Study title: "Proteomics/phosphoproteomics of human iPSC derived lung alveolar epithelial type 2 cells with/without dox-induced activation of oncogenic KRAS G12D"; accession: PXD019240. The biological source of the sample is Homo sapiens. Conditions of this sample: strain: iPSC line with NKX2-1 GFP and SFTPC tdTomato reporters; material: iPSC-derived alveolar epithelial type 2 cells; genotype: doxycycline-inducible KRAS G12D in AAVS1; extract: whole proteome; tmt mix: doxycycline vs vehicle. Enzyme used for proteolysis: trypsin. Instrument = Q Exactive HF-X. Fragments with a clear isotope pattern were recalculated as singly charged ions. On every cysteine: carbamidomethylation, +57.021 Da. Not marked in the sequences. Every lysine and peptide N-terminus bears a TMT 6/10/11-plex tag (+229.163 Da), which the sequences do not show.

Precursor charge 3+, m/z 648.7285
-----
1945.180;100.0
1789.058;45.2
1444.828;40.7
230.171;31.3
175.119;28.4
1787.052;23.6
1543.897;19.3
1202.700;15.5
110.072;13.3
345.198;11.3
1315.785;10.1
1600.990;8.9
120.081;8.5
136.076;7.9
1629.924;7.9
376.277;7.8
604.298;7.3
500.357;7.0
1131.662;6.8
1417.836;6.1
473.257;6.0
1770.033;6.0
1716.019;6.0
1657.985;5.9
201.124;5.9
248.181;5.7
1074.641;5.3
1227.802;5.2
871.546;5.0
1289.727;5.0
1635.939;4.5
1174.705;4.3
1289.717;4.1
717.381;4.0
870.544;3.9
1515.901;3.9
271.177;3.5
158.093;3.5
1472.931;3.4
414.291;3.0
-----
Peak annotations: 175.119 = y1 | 500.357 = y4 | 870.544 = y8 | 1227.802 = y9 | 345.198 = b1 | 473.257 = b2 | 604.298 = b3 | 717.381 = b4 | 1074.641 = b5 | 1131.662 = b6 | 1202.700 = b7 | 1315.785 = b8 | 1444.828 = b9 | 1543.897 = b10 | 158.093 = y1-NH3 | 271.177 = y2-NH3 | 1174.705 = a7 | 1515.901 = a10 | 230.171 = intact tag
ID: DQMIKGAIEVLIR, probability 99%
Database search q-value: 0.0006; Order taken from the database: none